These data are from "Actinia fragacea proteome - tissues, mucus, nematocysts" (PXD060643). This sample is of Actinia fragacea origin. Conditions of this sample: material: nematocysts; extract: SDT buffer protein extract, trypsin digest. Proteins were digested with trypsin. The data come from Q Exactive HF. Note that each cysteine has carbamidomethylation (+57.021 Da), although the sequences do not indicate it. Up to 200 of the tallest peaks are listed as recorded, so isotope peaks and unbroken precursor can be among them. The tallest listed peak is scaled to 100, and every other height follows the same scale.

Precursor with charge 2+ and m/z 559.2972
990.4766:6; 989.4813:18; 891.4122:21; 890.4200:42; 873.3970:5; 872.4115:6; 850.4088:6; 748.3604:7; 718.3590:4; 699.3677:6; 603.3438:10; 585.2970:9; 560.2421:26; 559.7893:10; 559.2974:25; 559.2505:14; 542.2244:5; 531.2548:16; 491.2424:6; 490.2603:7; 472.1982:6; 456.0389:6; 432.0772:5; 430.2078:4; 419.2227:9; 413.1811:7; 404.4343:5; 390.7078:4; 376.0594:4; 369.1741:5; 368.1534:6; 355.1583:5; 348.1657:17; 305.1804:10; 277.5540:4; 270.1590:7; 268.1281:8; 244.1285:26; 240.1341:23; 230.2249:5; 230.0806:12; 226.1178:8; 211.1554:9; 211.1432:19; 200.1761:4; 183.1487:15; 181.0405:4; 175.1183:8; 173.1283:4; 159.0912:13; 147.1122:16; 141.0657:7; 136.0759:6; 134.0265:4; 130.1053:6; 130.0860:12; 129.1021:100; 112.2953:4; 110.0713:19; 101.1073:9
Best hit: KVGDDIANGTK
Confidence in the match: 99%
Precursor mass error: +2.1 ppm
Backbone bonds with an ion: 7 of 10
From protein: Large ribosomal subunit protein uL11 (LOC116308597, A0A6P8J5F6)
Measured neutral mass: 1116.580 Da
Fragment assignments: 101.1073 (a(1)); 129.1021 (y(1)-H2O); 130.0860 (y(1)-NH3); 130.1053 (y(1)-H2O isotope); 147.1122 (y(1)); 200.1761 (a(2)); 211.1432 (b(2)-NH3); 305.1804 (y(3)); 419.2227 (y(4)); 490.2603 (y(5)); 559.2974 (precursor 2+); 603.3438 (y(6)); 699.3677 (b(7)); 872.4115 (y(9)-H2O); 873.3970 (y(9)-NH3); 890.4200 (y(9)); 989.4813 (y(10)); 990.4766 (y(10) isotope)